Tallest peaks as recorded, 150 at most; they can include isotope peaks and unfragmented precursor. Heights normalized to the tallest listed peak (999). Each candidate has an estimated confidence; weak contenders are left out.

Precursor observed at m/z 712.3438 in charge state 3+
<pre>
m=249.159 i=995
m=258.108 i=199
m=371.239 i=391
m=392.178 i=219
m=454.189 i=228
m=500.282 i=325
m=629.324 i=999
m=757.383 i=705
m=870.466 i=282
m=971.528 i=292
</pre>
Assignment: YIDSADLEQETLQEEPVR 90%
Modifications: none; Matched intensity: 89%; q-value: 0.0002
Annotated peaks: y5 = 629.32; a2 = 249.16; y6 = 757.38; y3 = 371.24; y4 = 500.28; y7 = 870.47; b3 = 392.18; internal EQ = 258.11

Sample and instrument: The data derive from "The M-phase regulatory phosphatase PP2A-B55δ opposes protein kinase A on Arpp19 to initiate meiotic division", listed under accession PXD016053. The biological source of the sample is Xenopus laevis. Protein digestion was performed with trypsin. Instrument of acquisition: Q Exactive Plus.